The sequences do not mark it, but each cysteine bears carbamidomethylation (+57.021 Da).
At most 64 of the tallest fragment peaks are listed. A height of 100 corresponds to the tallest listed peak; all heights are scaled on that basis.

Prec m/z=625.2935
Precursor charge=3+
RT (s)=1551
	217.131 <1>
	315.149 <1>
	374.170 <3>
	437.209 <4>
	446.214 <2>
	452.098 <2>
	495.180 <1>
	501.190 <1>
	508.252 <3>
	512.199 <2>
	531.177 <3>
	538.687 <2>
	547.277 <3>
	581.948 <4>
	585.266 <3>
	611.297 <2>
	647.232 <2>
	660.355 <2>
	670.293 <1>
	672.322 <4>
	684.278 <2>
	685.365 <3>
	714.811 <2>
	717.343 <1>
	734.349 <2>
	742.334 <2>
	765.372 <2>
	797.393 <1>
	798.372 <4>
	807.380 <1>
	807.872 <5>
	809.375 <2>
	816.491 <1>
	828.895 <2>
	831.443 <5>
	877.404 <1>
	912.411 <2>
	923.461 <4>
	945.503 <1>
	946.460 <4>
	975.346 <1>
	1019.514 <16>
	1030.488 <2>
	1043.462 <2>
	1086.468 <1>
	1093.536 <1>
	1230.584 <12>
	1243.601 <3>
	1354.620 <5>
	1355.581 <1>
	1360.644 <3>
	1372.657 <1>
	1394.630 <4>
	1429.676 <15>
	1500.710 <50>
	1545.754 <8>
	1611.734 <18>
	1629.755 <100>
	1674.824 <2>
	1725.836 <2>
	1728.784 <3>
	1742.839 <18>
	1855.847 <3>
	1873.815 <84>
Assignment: MLEAAQHFDFHTVAEK
Certainty: high
Mass error: -12.9 ppm
Bond coverage: 9 of 15
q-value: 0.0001
Source protein: Aminotransferase (PDIGIT_LOCUS7245, A0A9W4XQW4)
Position in protein: 48-63
Precursor neutral mass: 1872.859 Da
Residues whose order the peaks leave open: A5-Q6, F10-T12, V13-K16
Explained peaks: 374.170 b3 | 547.277 y9^2 | 714.811 b12^2 | 742.334 y13-NH3^2 | 831.443 y7 | 946.460 y8 | 1043.462 b9 | 1093.536 y9 | 1230.584 y10 | 1429.676 y12 | 1500.710 y13 | 1611.734 y14-H2O | 1629.755 y14 | 1725.836 y15-NH3 | 1742.839 y15

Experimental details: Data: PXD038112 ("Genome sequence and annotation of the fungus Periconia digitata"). The sample was prepared from Periconia digitata. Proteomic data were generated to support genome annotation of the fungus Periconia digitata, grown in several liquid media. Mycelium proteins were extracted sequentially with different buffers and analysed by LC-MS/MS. The sample: strain: Y3 (CNCM I-4278); material: mycelium. Digestion: trypsin. Acquisition instrument: timsTOF Pro.